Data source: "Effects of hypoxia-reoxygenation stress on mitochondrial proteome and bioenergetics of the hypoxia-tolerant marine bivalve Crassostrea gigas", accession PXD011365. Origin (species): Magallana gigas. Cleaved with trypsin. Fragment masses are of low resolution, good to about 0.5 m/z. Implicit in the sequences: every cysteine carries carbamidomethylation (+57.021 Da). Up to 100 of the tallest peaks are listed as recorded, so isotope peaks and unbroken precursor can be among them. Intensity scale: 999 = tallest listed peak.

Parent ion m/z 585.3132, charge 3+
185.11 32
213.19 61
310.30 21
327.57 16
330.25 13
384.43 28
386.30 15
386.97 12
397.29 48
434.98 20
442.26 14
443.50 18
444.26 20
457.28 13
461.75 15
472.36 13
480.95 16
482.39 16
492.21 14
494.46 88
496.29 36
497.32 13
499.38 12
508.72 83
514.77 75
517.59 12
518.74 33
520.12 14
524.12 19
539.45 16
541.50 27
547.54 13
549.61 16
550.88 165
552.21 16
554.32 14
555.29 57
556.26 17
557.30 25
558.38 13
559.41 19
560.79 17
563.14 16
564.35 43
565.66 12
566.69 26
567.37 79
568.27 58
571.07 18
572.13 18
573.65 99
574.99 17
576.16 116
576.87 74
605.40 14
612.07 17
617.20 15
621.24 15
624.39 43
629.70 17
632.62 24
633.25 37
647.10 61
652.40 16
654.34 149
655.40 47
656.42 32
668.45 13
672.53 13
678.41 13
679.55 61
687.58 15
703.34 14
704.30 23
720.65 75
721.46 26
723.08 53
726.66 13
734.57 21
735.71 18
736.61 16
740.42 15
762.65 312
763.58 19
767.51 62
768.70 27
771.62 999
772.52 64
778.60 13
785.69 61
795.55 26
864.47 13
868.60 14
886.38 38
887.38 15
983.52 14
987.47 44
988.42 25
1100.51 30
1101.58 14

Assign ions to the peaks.
y3 at 397.29, y4 at 496.29, y5 at 624.39, y7 at 886.38, y8 at 987.47, y8++ at 494.46, y9 at 1100.51, y9++ at 550.88, y13++ at 771.62, b2 at 213.19, b5 at 555.29, b6 at 654.34, b7 at 767.51, b7++ at 384.43, b12++ at 679.55, y13-H2O++ at 762.65, b14-H2O++ at 795.55, a2 at 185.11, y4 M+1 at 497.32, b5 M+1 at 556.26, b6 M+1 at 655.40, b7 M+1 at 768.70, y7 M+1 at 887.38, y8 M+1 at 988.42, y9 M+1 at 1101.58

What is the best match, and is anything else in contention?
#1 LVPNMVLTDFQVSYK: 99%

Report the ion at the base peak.
That's y13++ at m/z 771.62, in other words the last 13 residues (PNMVLTDFQVSYK), charge 2+.

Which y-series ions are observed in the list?
y3, y4, y5, y7, y8, y9 and y13.

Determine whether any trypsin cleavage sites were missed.
No site was missed.

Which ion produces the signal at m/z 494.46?
Identity of m/z 494.46: y8++ - the last 8 residues (TDFQVSYK), charge 2+.